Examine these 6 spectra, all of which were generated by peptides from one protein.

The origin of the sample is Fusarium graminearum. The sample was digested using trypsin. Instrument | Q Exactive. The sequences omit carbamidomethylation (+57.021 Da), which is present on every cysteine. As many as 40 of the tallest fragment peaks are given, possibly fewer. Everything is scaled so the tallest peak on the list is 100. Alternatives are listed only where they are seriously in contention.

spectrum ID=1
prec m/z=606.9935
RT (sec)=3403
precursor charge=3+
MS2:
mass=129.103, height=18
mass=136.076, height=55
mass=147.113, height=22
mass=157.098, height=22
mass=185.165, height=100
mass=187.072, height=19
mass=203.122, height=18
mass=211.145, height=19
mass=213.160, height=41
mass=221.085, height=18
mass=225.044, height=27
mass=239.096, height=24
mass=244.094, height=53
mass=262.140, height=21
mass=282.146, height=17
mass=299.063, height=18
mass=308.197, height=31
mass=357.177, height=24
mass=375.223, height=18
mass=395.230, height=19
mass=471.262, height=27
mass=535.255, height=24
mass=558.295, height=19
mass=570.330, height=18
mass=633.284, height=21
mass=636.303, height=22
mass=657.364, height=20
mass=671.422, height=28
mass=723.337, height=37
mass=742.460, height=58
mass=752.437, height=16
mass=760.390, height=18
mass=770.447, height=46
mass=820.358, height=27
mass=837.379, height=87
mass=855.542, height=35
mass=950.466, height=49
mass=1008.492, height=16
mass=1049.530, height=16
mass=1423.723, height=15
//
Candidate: LVSPPLYVLNSTCLDK
Probability correct: 99%
Peaks accounted for: 129.103: y1-H2O; 136.076: immonium Y; 147.113: y1; 185.165: a2; 211.145: PL internal; 213.160: b2; 262.140: y2; 282.146: SPP internal; 308.197: PPL internal; 375.223: y3; 395.230: SPPL internal; 471.262: PPLY internal; 535.255: y4; 570.330: PPLYV internal; 636.303: y5; 723.337: y6; 752.437: b7-H2O; 760.390: y13++; 770.447: b7; 820.358: y7-NH3; 837.379: y7; 950.466: y8; 1049.530: y9
Another precursor seems to contribute: DAGIIAGLNVLR (2+, m/z 606.36): 187.072: b2; 244.094: b3; 357.177: b4; 671.422: y6; 742.460: y7; 855.542: y8

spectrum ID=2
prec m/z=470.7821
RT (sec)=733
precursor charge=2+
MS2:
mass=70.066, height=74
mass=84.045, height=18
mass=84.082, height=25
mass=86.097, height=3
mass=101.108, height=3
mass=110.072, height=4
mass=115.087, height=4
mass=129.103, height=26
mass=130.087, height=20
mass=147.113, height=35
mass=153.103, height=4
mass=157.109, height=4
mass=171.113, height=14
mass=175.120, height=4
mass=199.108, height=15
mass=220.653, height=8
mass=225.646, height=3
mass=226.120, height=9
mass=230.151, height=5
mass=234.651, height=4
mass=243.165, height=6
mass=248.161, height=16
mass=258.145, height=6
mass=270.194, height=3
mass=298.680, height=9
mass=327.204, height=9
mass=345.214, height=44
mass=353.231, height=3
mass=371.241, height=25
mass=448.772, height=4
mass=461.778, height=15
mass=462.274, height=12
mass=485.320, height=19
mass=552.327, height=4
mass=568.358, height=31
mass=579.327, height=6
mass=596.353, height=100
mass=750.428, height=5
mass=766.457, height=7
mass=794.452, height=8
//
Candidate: RLTPQPTK
Probability correct: 99%
Peaks accounted for: 70.066: immonium P; 84.045: immonium Q-NH3; 84.082: immonium K-NH3; 86.097: immonium L/I; 101.108: immonium K; 129.103: y1-H2O; 130.087: y1-NH3; 147.113: y1; 171.113: TP-CO internal; 199.108: TP internal; 225.646: b4-H2O++; 226.120: PQ internal; 230.151: y2-H2O; 234.651: b4++; 248.161: y2; 270.194: b2; 298.680: b5++; 327.204: y3-H2O; 345.214: y3; 353.231: b3-H2O; 371.241: b3; 461.778: precursor-H2O++; 462.274: precursor-NH3++; 568.358: a5; 579.327: b5-NH3; 596.353: b5; 766.457: a7; 794.452: b7

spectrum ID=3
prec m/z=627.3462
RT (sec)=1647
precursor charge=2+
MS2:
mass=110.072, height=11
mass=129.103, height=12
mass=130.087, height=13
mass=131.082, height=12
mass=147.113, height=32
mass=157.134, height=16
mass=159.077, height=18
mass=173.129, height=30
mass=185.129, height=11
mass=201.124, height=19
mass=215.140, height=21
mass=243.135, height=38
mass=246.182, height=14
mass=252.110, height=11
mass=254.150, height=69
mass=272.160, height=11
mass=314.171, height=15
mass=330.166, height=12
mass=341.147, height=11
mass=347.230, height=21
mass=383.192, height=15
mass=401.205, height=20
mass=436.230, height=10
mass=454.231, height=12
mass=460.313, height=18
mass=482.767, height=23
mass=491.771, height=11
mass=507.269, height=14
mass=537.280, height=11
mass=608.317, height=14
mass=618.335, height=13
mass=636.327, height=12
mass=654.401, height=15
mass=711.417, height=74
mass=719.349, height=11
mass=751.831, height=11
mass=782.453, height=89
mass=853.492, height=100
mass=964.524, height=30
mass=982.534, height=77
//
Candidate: ASIEAAGGHLTVK
Probability correct: 99%
Peaks accounted for: 110.072: immonium H; 129.103: y1-H2O; 130.087: y1-NH3; 131.082: a2; 147.113: y1; 159.077: b2; 173.129: SI-CO internal; 201.124: SI internal; 215.140: LT internal; 243.135: IE internal; 246.182: y2; 252.110: GGH internal; 254.150: b3-H2O; 272.160: b3; 314.171: IEA internal; 330.166: SIE internal; 347.230: y3; 383.192: b4-H2O; 401.205: b4; 460.313: y4; 482.767: y10-H2O++; 491.771: y10++; 654.401: y6; 711.417: y7; 782.453: y8; 853.492: y9; 964.524: y10-H2O; 982.534: y10

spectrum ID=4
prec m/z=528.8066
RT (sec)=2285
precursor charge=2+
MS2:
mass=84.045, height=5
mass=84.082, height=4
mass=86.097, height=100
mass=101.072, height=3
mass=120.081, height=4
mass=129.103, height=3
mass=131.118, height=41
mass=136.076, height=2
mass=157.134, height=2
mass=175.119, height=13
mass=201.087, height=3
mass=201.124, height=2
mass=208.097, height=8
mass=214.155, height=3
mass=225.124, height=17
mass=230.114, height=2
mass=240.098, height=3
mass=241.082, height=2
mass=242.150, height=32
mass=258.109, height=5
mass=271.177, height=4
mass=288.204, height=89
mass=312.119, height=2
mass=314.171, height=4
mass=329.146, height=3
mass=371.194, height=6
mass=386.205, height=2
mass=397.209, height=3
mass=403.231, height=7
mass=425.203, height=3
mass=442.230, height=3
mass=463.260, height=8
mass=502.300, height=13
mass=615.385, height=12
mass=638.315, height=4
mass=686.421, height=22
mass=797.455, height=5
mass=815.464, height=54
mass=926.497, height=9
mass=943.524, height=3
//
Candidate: LQEAIVDIR
Probability correct: 99%
Peaks accounted for: 84.045: immonium E-H2O; 86.097: immonium L/I; 101.072: immonium Q; 175.119: y1; 201.087: EA internal; 214.155: a2; 225.124: b2-NH3; 230.114: QE-CO internal; 240.098: QE-H2O internal; 242.150: b2; 258.109: QE internal; 271.177: y2-NH3; 288.204: y2; 314.171: EAI internal; 329.146: QEA internal; 371.194: b3; 386.205: y3-NH3; 403.231: y3; 425.203: b4-NH3; 442.230: b4; 463.260: y8-H2O++; 502.300: y4; 615.385: y5; 686.421: y6; 797.455: y7-H2O; 815.464: y7; 926.497: y8-NH3; 943.524: y8

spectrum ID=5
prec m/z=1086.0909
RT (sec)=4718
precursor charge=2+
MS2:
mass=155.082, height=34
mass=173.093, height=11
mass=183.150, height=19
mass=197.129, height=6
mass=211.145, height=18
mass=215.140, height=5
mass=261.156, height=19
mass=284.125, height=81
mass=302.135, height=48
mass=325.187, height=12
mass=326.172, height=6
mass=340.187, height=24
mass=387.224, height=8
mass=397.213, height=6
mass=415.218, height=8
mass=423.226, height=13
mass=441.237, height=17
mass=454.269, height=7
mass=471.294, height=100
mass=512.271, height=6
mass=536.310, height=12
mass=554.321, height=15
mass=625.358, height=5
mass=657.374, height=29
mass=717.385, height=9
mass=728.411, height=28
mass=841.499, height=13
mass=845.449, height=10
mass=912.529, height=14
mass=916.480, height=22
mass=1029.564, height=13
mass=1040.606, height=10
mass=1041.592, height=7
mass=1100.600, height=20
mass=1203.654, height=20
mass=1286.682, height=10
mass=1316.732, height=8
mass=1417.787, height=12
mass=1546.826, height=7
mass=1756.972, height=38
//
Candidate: ATEIPLETLYQAIAWPLNK
Probability correct: 99%
Peaks accounted for: 155.082: b2-H2O; 173.093: b2; 183.150: IP-CO internal; 197.129: TL-H2O internal; 211.145: IP internal; 215.140: TL internal; 261.156: y2; 284.125: b3-H2O; 302.135: b3; 325.187: PLN internal; 340.187: EIP internal; 387.224: a4; 397.213: b4-H2O; 415.218: b4; 441.237: TEIP internal; 454.269: y4-NH3; 471.294: y4; 512.271: b5; 554.321: PLETL internal; 625.358: b6; 657.374: y5; 717.385: PLETLY internal; 728.411: y6; 841.499: y7; 912.529: y8; 1203.654: y10; 1316.732: y11; 1417.787: y12; 1546.826: y13; 1756.972: y15

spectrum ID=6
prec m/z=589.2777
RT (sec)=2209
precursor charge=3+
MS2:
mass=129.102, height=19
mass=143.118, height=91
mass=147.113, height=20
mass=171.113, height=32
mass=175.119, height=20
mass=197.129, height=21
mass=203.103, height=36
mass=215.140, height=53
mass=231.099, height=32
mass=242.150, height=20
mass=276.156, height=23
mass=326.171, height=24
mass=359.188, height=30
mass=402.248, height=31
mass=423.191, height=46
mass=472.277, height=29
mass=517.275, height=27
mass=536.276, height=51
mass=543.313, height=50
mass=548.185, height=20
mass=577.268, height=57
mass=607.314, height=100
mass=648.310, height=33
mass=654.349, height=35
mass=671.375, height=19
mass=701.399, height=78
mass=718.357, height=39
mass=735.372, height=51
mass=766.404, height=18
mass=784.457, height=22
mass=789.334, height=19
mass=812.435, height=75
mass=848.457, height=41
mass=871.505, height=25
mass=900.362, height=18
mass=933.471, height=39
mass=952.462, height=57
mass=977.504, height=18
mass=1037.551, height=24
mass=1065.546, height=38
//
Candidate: AVTESDDAELQALM[+15.9949]EK
Probability correct: 99%
Peaks accounted for: 129.102: y1-H2O; 143.118: a2; 147.113: y1; 171.113: b2; 276.156: y2; 359.188: y6-H2O++; 423.191: y3; 472.277: y4-CH4SO; 536.276: y4; 543.313: y5-CH4SO; 607.314: y5; 671.375: y6-CH4SO; 735.372: y6; 784.457: y7-CH4SO; 789.334: b8; 848.457: y7; 900.362: b9-H2O; 977.504: y8

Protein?
Eukaryotic translation initiation factor 2 subunit alpha (FUG_LOCUS356207, A0A2H3FK64, Gibberella zeae).

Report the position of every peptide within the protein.
ATEIPLETLYQAIAWPLNK (118-136), RLTPQPTK (176-183), LVSPPLYVLNSTCLDK (222-237), LQEAIVDIR (244-252), ASIEAAGGHLTVK (253-265), AVTESDDAELQALMEK (270-285).

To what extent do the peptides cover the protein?
81 of the 310 residues, or 26%.